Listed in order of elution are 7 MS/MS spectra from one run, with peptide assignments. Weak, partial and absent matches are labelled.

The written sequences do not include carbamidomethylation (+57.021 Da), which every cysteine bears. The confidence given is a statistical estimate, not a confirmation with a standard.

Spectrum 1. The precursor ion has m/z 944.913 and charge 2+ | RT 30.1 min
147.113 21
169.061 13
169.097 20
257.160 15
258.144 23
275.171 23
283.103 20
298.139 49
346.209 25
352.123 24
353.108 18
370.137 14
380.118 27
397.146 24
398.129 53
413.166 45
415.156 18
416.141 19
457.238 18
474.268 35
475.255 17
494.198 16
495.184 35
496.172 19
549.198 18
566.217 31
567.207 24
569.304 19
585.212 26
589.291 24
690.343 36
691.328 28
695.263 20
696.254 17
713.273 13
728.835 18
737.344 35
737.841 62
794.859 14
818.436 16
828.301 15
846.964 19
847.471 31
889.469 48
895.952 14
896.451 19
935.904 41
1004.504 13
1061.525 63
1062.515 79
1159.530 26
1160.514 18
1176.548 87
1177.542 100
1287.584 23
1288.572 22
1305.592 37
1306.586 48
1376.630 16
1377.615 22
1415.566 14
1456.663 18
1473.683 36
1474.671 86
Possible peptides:
* DANN[+0.9840]PAEDGDAKTDQAQK: weak, 60%
Matched peaks:
147.113 21 y1
169.061 13 b2-H2O
169.097 20 internal PA
257.160 15 y2-H2O
258.144 23 y2-NH3
275.171 23 y2
283.103 20 b3-H2O
298.139 49 internal PAE
346.209 25 y3
352.123 24 unassigned
353.108 18 unassigned
370.137 14 unassigned
380.118 27 unassigned
397.146 24 unassigned
398.129 53 b4-H2O
413.166 45 internal N[+0.9840]PAE
415.156 18 unassigned
416.141 19 b4
457.238 18 y4-NH3
474.268 35 y4
475.255 17 unassigned
494.198 16 unassigned
495.184 35 b5-H2O
496.172 19 b5-NH3
549.198 18 unassigned
566.217 31 b6-H2O
567.207 24 b6-NH3
569.304 19 unassigned
585.212 26 internal PAEDGD
589.291 24 y5
690.343 36 y6
691.328 28 unassigned
695.263 20 b7-H2O
696.254 17 unassigned
713.273 13 b7
728.835 18 y14-NH3 2+
737.344 35 y14 2+
737.841 62 y14 2+ isotope
794.859 14 y15 2+
818.436 16 y7
828.301 15 b8
846.964 19 unassigned
847.471 31 unassigned
889.469 48 y8
895.952 14 unassigned
896.451 19 unassigned
935.904 41 p-H2O 2+
1004.504 13 y9
1061.525 63 y10
1062.515 79 unassigned
1159.530 26 y11-NH3
1160.514 18 unassigned
1176.548 87 y11
1177.542 100 y11 isotope
1287.584 23 y12-H2O
1288.572 22 y12-NH3
1305.592 37 y12
1306.586 48 y12 isotope
1376.630 16 y13
1377.615 22 unassigned
1415.566 14 b14
1456.663 18 y14-NH3
1473.683 36 y14
1474.671 86 unassigned

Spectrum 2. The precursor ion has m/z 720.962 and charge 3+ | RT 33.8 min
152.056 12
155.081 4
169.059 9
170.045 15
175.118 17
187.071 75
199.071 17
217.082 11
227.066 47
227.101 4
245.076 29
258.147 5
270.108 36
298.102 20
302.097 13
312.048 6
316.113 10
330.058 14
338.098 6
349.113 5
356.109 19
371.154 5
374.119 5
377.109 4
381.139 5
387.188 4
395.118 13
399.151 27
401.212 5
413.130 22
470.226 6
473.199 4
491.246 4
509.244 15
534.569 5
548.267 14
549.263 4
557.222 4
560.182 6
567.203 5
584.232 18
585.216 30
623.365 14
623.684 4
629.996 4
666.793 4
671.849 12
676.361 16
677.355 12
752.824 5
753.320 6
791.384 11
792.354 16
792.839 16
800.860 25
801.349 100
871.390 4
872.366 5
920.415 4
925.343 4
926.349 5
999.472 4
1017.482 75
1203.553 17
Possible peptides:
* EDEGEPGDEGQ[+0.9840]PEDKGSQEK: strong, 95%
Matched peaks:
152.056 12 unassigned
155.081 4 internal PG
169.059 9 internal EG-H2O
170.045 15 unassigned
175.118 17 unassigned
187.071 75 internal EG
199.071 17 unassigned
217.082 11 a2
227.066 47 b2-H2O
227.101 4 internal EP
245.076 29 b2
258.147 5 y2-H2O
270.108 36 internal PGD
298.102 20 internal EGE-H2O
302.097 13 internal DEG
312.048 6 unassigned
316.113 10 internal EGE
330.058 14 unassigned
338.098 6 unassigned
349.113 5 unassigned
356.109 19 b3-H2O
371.154 5 unassigned
374.119 5 b3
377.109 4 unassigned
381.139 5 unassigned
387.188 4 y3-NH3
395.118 13 unassigned
399.151 27 internal EPGD
401.212 5 internal KGSQ
413.130 22 b4-H2O
470.226 6 internal PEDK
473.199 4 unassigned
491.246 4 y4
509.244 15 y9 2+
534.569 5 unassigned
548.267 14 y5
549.263 4 unassigned
557.222 4 unassigned
560.182 6 b5
567.203 5 unassigned
584.232 18 unassigned
585.216 30 internal PGDEGQ[+0.9840]
623.365 14 unassigned
623.684 4 unassigned
629.996 4 unassigned
666.793 4 y12 2+
671.849 12 unassigned
676.361 16 y6
677.355 12 unassigned
752.824 5 y14 2+
753.320 6 y14 2+ isotope
791.384 11 y7
792.354 16 unassigned
792.839 16 y15-NH3 2+
800.860 25 unassigned
801.349 100 y15 2+
871.390 4 unassigned
872.366 5 unassigned
920.415 4 unassigned
925.343 4 unassigned
926.349 5 unassigned
999.472 4 y9-H2O
1017.482 75 y9
1203.553 17 y11

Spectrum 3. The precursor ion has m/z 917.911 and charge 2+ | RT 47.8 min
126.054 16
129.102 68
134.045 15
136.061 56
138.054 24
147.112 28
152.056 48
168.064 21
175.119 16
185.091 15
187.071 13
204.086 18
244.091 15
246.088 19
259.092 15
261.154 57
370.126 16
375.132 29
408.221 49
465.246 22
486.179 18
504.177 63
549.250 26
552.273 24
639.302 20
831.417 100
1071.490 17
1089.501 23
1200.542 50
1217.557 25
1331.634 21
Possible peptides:
* MNEEIQEEPGKSEGEK via the M+1 peak: very strong, 99%
Matched peaks:
126.054 16 unassigned
129.102 68 y1-H2O
134.045 15 unassigned
136.061 56 unassigned
138.054 24 unassigned
147.112 28 y1
152.056 48 unassigned
168.064 21 unassigned
175.119 16 unassigned
185.091 15 unassigned
187.071 13 internal EG
204.086 18 unassigned
244.091 15 internal NE
246.088 19 b2
259.092 15 internal EE
261.154 57 unassigned
370.126 16 unassigned
375.132 29 b3
408.221 49 unassigned
465.246 22 unassigned
486.179 18 unassigned
504.177 63 b4
549.250 26 y5
552.273 24 unassigned
639.302 20 unassigned
831.417 100 y8
1071.490 17 y10-H2O
1089.501 23 y10
1200.542 50 y11-NH3
1217.557 25 y11
1331.634 21 unassigned

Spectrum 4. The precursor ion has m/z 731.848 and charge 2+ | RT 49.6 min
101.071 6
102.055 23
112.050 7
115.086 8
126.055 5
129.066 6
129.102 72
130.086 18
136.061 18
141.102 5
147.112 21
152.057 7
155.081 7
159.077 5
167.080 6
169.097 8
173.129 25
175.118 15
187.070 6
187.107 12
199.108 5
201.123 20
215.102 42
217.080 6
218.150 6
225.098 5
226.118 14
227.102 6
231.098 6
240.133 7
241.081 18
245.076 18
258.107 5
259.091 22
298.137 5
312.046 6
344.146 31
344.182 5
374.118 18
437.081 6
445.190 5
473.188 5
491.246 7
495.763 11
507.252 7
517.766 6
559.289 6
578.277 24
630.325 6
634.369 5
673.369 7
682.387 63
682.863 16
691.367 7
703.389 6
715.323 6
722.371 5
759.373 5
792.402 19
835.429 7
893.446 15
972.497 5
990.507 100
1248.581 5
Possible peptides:
* VDEEPTTLSSGEAK: very strong, 99%
Matched peaks:
101.071 6 unassigned
102.055 23 E immonium
112.050 7 unassigned
115.086 8 unassigned
126.055 5 unassigned
129.066 6 unassigned
129.102 72 y1-H2O
130.086 18 y1-NH3
136.061 18 unassigned
141.102 5 unassigned
147.112 21 y1
152.057 7 unassigned
155.081 7 unassigned
159.077 5 unassigned
167.080 6 unassigned
169.097 8 unassigned
173.129 25 unassigned
175.118 15 unassigned
187.070 6 unassigned
187.107 12 a2
199.108 5 unassigned
201.123 20 y2-NH3
215.102 42 b2
217.080 6 unassigned
218.150 6 y2
225.098 5 unassigned
226.118 14 unassigned
227.102 6 unassigned
231.098 6 unassigned
240.133 7 unassigned
241.081 18 unassigned
245.076 18 unassigned
258.107 5 internal GEA
259.091 22 unassigned
298.137 5 unassigned
312.046 6 unassigned
344.146 31 b3
344.182 5 unassigned
374.118 18 internal DEE
437.081 6 unassigned
445.190 5 a4
473.188 5 b4
491.246 7 y5
495.763 11 y10 2+
507.252 7 unassigned
517.766 6 unassigned
559.289 6 unassigned
578.277 24 y6
630.325 6 unassigned
634.369 5 unassigned
673.369 7 unassigned
682.387 63 unassigned
682.863 16 unassigned
691.367 7 y7
703.389 6 unassigned
715.323 6 unassigned
722.371 5 unassigned
759.373 5 unassigned
792.402 19 y8
835.429 7 unassigned
893.446 15 y9
972.497 5 y10-H2O
990.507 100 y10
1248.581 5 y12

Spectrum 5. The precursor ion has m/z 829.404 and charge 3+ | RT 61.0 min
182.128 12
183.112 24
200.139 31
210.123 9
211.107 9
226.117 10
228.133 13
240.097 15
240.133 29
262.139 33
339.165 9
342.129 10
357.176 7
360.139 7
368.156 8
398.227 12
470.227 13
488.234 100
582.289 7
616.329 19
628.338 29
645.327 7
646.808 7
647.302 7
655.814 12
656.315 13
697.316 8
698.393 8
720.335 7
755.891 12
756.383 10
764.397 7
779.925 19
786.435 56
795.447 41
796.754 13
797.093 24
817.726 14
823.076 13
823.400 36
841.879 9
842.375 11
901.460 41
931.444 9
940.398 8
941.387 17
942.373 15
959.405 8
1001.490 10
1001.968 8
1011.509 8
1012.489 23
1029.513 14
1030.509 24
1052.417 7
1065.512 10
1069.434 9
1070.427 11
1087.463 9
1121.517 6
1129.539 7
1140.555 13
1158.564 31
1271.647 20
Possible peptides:
* QVEKN[+0.9840]DEDQKIEQDGIKPEDK: moderate, 80%
* QVEKNDEDQ[+0.9840]KIEQDGIKPEDK: very weak, 5%
* QVEKNDEDQKIEQDGIKPEDK via the M+1 peak: very weak, 5%
Matched peaks (top candidate):
182.128 12 unassigned
183.112 24 unassigned
200.139 31 a2
210.123 9 b2-H2O
211.107 9 b2-NH3
226.117 10 unassigned
228.133 13 b2
240.097 15 unassigned
240.133 29 unassigned
262.139 33 y2
339.165 9 b3-H2O
342.129 10 internal PED
357.176 7 b3
360.139 7 unassigned
368.156 8 unassigned
398.227 12 unassigned
470.227 13 y4-H2O
488.234 100 y4
582.289 7 b5-H2O
616.329 19 y5
628.338 29 unassigned
645.327 7 unassigned
646.808 7 unassigned
647.302 7 unassigned
655.814 12 b11-H2O 2+
656.315 13 b11-H2O 2+ isotope
697.316 8 b6-H2O
698.393 8 unassigned
720.335 7 b12-H2O 2+
755.891 12 y13-NH3 2+
756.383 10 unassigned
764.397 7 y13 2+
779.925 19 unassigned
786.435 56 y7
795.447 41 unassigned
796.754 13 unassigned
797.093 24 unassigned
817.726 14 unassigned
823.076 13 unassigned
823.400 36 p-H2O 3+
841.879 9 b14-H2O 2+
842.375 11 b14-NH3 2+
901.460 41 y8
931.444 9 unassigned
940.398 8 unassigned
941.387 17 b8-H2O
942.373 15 b8-NH3
959.405 8 unassigned
1001.490 10 unassigned
1001.968 8 unassigned
1011.509 8 y9-H2O
1012.489 23 y9-NH3
1029.513 14 y9
1030.509 24 unassigned
1052.417 7 unassigned
1065.512 10 y18 2+
1069.434 9 b9-H2O
1070.427 11 b9-NH3
1087.463 9 unassigned
1121.517 6 y19-NH3 2+
1129.539 7 unassigned
1140.555 13 y10-H2O
1158.564 31 y10
1271.647 20 y11

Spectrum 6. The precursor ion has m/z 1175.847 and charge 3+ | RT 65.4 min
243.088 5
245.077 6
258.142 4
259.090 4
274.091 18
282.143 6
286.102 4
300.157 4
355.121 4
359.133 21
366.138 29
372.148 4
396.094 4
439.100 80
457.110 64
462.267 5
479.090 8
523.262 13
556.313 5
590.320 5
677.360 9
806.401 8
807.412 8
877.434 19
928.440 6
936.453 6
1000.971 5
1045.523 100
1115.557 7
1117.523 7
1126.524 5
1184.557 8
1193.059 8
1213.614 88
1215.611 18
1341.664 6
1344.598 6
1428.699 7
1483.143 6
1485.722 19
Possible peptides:
* EVAENQQN[+0.9840]QS[+79.9663]SDLEEEKGSQPAPAAESQSSLR via the M+1 peak: very weak, 20%
* EVAEN[+0.9840]QQNQS[+79.9663]SDLEEEKGSQPAPAAESQSSLR via the M+1 peak: very weak, 20%
* EVAENQQNQSS[+79.9663]DLEEEKGSQPAPAAESQSSLR via the M+2 peak: very weak, 20%
* EVAENQQNQS[+79.9663]SDLEEEKGSQPAPAAESQSSLR via the M+2 peak: very weak, 15%
Matched peaks (top candidate):
243.088 5 unassigned
245.077 6 unassigned
258.142 4 internal EK
259.090 4 internal EE
274.091 18 unassigned
282.143 6 b3-H2O
286.102 4 unassigned
300.157 4 b3
355.121 4 unassigned
359.133 21 unassigned
366.138 29 unassigned
372.148 4 internal ENQ
396.094 4 unassigned
439.100 80 unassigned
457.110 64 unassigned
462.267 5 y4
479.090 8 unassigned
523.262 13 y10 2+
556.313 5 unassigned
590.320 5 y5
677.360 9 y6
806.401 8 y7
807.412 8 y16 2+
877.434 19 y8
928.440 6 unassigned
936.453 6 y18 2+
1000.971 5 y19 2+
1045.523 100 y10
1115.557 7 unassigned
1117.523 7 unassigned
1126.524 5 unassigned
1184.557 8 unassigned
1193.059 8 y23-H3PO4 2+
1213.614 88 y12
1215.611 18 unassigned
1341.664 6 y13
1344.598 6 unassigned
1428.699 7 y14
1483.143 6 b28-H3PO4 2+
1485.722 19 y15

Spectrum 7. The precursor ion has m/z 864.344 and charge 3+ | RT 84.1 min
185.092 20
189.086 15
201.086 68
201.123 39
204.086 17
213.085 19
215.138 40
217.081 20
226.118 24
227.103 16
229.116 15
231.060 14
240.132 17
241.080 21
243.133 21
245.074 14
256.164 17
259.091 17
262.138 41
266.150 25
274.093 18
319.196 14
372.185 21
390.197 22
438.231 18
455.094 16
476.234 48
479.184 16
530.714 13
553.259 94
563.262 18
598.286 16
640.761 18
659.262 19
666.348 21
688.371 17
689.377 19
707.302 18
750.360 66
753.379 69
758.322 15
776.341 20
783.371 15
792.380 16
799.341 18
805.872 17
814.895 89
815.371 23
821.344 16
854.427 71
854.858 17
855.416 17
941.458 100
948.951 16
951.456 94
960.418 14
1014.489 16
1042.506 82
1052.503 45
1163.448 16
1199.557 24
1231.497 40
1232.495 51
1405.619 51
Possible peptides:
* QSS[+79.9663]PDQVS[+79.9663]PVSEM[+15.9949]TSTSLYQDK via the M+1 peak: weak, 60%
* QS[+79.9663]SPDQVS[+79.9663]PVSEM[+15.9949]TSTSLYQDK via the M+1 peak: very weak, 15%
* QS[+79.9663]S[+79.9663]PDQVSPVSEM[+15.9949]TSTSLYQDK via the M+1 peak: very weak, 5%
These differ only in where the modification sits.
Matched peaks (top candidate):
185.092 20 unassigned
189.086 15 unassigned
201.086 68 unassigned
201.123 39 unassigned
204.086 17 unassigned
213.085 19 unassigned
215.138 40 unassigned
217.081 20 unassigned
226.118 24 unassigned
227.103 16 unassigned
229.116 15 unassigned
231.060 14 unassigned
240.132 17 unassigned
241.080 21 unassigned
243.133 21 unassigned
245.074 14 unassigned
256.164 17 unassigned
259.091 17 unassigned
262.138 41 y2
266.150 25 unassigned
274.093 18 unassigned
319.196 14 unassigned
372.185 21 y3-H2O
390.197 22 y3
438.231 18 unassigned
455.094 16 unassigned
476.234 48 unassigned
479.184 16 unassigned
530.714 13 unassigned
553.259 94 y4
563.262 18 unassigned
598.286 16 unassigned
640.761 18 unassigned
659.262 19 unassigned
666.348 21 y5
688.371 17 unassigned
689.377 19 unassigned
707.302 18 unassigned
750.360 66 unassigned
753.379 69 y6
758.322 15 unassigned
776.341 20 unassigned
783.371 15 unassigned
792.380 16 unassigned
799.341 18 unassigned
805.872 17 unassigned
814.895 89 unassigned
815.371 23 unassigned
821.344 16 unassigned
854.427 71 y7
854.858 17 unassigned
855.416 17 unassigned
941.458 100 y8
948.951 16 unassigned
951.456 94 unassigned
960.418 14 unassigned
1014.489 16 unassigned
1042.506 82 y9
1052.503 45 unassigned
1163.448 16 unassigned
1199.557 24 unassigned
1231.497 40 y21 2+
1232.495 51 unassigned
1405.619 51 y12

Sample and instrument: Species in the dataset: Macaca mulatta and Rattus norvegicus. Conditions of this sample: material: dorsolateral prefrontal cortex; time: 19.5 years of age; age group: aged, low tau phosphorylation; extract: heat-stable fraction, TiO2 phosphopeptide enrichment. The proteins were cleaved with trypsin. Data acquired on Q Exactive.